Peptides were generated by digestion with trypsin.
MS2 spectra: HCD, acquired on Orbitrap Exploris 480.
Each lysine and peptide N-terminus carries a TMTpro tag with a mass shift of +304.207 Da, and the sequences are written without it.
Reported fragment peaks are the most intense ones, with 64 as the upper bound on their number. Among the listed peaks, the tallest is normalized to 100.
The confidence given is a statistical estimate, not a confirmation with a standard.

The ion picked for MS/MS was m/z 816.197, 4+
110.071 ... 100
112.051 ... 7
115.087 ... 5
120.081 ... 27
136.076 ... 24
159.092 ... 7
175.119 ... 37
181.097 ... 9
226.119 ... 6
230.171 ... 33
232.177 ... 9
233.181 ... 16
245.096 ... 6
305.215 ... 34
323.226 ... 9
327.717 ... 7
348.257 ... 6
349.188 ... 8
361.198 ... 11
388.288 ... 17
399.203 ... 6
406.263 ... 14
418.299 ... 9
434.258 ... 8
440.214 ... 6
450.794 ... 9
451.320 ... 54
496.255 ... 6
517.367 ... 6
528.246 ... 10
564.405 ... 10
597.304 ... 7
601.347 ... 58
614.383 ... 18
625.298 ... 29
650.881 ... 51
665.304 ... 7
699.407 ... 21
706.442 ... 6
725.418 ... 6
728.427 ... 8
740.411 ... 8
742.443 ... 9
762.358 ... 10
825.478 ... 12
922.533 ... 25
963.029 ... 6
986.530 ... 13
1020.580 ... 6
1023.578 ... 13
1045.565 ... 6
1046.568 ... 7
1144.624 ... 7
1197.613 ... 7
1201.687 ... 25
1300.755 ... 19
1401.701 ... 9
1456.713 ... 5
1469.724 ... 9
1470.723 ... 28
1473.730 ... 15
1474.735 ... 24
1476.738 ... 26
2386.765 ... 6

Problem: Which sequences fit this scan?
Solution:
1. KYWDVPPPGFEHITPM(+15.99)QYK - 0.99

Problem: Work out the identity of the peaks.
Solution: 110.071 -> H immonium | 120.081 -> F immonium | 136.076 -> Y immonium | 159.092 -> W immonium | 245.096 -> internal PM(+15.99) | 305.215 -> whole tag | 349.188 -> internal PPPG | 399.203 -> internal PPGF | 450.794 -> b2^2+ | 451.320 -> y1 | 496.255 -> internal PPPGF | 528.246 -> internal PPGFE | 601.347 -> b4^2+ | 614.383 -> y2 | 625.298 -> internal PPPGFE | 650.881 -> b5^2+ | 665.304 -> internal PPGFEH | 699.407 -> b6^2+ | 725.418 -> y3-17 | 742.443 -> y3 | 825.478 -> y4-64 | 922.533 -> y5-64 | 963.029 -> b11^2+ | 986.530 -> y5 | 1023.578 -> y6-64 | 1201.687 -> b4 | 1300.755 -> b5

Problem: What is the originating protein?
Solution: Splicing factor U2AF 65 kDa subunit (U2AF2, P26368), residues 90 to 108.

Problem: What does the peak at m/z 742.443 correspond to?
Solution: The ion y3 gives the peak at m/z 742.443; it corresponds to the last 3 residues (QYK), charge 1+.

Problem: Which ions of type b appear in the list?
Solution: b2, b4, b5, b6 and b11.